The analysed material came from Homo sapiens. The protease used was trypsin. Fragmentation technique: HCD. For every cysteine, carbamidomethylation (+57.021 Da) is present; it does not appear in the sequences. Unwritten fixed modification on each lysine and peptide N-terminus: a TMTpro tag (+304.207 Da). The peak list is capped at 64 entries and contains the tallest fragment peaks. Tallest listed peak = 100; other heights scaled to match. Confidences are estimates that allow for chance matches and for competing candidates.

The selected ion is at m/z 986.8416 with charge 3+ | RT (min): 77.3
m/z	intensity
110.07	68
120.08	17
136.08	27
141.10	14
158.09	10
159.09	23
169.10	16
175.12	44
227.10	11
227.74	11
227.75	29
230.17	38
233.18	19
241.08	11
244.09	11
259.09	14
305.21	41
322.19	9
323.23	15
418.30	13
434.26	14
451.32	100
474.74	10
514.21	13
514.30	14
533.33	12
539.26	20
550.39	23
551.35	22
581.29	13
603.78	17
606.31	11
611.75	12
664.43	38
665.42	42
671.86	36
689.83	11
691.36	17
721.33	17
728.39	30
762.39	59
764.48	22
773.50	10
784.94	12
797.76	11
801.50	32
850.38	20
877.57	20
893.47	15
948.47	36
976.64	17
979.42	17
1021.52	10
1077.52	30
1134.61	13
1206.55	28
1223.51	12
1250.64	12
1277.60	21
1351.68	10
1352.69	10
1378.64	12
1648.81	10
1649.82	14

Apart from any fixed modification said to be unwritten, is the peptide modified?
No.

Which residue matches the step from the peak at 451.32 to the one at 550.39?
The interval measures 99.07 and matches valine (V), residue mass 99.07.

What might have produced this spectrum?
EQEAWEEATSEDSSVVIVDVK 0.99

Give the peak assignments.
451.32 [y1], 550.39 [y2], 665.42 [y3], 764.48 [y4], 877.57 [y5], 976.64 [y6], 434.26 [b1], 691.36 [b3], 762.39 [b4], 948.47 [b5], 1077.52 [b6], 1277.60 [b8], 1378.64 [b9], 159.09 [W immonium], 305.21 [cleaved tag]

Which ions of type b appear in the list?
b1, b3, b4, b5, b6, b8 and b9.

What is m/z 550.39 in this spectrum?
Assignment for m/z 550.39: y2, i.e. the last 2 residues (VK), charge 1+.